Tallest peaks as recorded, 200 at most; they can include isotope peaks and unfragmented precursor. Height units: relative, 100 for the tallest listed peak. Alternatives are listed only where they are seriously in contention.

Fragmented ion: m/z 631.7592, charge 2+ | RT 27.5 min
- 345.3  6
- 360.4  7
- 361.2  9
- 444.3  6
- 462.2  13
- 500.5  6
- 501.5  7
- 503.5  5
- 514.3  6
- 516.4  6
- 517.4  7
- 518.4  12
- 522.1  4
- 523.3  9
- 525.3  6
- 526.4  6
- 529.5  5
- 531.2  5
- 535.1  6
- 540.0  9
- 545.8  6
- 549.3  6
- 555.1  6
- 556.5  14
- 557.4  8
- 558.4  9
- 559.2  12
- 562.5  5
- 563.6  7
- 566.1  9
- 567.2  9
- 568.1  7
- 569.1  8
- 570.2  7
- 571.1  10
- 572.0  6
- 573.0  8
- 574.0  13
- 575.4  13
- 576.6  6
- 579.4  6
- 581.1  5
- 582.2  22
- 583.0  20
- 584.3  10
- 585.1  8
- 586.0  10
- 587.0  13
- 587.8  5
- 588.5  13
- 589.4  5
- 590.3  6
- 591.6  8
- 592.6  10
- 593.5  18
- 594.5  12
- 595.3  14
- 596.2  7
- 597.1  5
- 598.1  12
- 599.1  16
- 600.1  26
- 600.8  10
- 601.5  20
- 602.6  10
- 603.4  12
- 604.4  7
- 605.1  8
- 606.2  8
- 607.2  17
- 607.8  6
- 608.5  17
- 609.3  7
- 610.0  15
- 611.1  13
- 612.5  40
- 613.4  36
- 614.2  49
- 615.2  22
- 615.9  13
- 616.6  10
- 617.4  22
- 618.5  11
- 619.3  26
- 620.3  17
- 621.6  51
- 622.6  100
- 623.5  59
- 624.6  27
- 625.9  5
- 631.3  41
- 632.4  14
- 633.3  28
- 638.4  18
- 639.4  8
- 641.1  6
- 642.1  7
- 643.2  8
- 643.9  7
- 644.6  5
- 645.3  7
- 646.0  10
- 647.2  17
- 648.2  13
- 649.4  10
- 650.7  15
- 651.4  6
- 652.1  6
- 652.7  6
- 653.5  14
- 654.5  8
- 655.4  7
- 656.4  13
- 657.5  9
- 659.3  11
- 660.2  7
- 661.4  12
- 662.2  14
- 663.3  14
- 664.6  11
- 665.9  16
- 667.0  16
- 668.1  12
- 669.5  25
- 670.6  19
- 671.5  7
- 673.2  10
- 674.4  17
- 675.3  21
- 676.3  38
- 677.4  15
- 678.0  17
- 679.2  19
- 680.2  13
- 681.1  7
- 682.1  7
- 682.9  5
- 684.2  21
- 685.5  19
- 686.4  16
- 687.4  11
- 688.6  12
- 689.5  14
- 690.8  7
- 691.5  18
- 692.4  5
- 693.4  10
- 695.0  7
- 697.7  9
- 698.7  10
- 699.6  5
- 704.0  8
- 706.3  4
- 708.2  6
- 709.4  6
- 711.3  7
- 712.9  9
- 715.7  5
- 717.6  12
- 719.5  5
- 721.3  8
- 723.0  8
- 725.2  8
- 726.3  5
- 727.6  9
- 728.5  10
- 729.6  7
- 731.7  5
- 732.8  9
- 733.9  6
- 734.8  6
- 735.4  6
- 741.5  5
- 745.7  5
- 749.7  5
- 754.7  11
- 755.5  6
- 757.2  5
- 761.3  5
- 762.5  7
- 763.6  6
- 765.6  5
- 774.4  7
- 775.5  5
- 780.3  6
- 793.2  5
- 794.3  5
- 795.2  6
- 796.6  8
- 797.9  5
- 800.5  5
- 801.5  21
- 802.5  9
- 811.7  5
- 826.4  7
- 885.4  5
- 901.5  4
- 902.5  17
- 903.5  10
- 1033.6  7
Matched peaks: b3 at 361.2; b4 at 462.2; y4 at 523.3; b5-H2O at 607.2; precursor-H2O 2+ at 622.6; y5 at 638.4; y5 M+1 at 639.4; y6 at 801.5; y6 M+1 at 802.5; y7 at 902.5; y7 M+1 at 903.5
ID: NDMTYN[+0.9840]YANR
ID confidence: possible, 40%
Other possibilities: NDMTYNYAN[+0.9840]R - unlikely, 5%
Same sequence; the site is what is uncertain.
Measured neutral mass: 1261.504 Da

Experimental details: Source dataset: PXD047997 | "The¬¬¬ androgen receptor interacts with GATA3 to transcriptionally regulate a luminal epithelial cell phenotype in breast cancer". The sample is from Homo sapiens. Protein cleavage by trypsin. The instrument was LTQ Orbitrap Velos, and the fragmentation method was CID. Fragments were measured at unit resolution, so match them within 0.5 m/z.